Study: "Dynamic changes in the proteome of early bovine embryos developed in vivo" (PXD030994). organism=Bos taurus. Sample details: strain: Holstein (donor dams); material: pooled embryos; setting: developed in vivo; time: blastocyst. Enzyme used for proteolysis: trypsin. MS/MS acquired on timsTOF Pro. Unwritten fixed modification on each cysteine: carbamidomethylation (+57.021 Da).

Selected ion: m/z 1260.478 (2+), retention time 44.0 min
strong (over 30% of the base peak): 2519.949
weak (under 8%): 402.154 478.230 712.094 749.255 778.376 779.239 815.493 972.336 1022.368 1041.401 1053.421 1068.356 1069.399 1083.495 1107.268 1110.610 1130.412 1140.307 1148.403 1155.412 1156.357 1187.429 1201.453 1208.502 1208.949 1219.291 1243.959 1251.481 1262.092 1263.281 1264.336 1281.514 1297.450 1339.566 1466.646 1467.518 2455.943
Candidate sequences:
#1 NADM[Oxidation]SEDM[Oxidation]QQDAVDCATQAMEK: 90%
PTMs: oxidation on M4 and oxidation on M8; Monoisotopic mass: 2518.9557 Da; Bonds covered: 6 of 21; Source protein: Dynein light chain 2, cytoplasmic (DYNLL2, Q3MHR3); Protein positions: 10-31; Residues whose order the peaks leave open: N1-D7, M8-Q9, Q10-D11, A12-V13, D14-C15, A16-Q18, A19-K22
Annotation: y4 at 478.230 | y7 at 778.376 | b7 at 779.239 | y9 at 1053.421 | p-H2O++ at 1251.481 | b11 at 1297.450 | y13 at 1466.646 | b13 at 1467.518 | p at 2519.949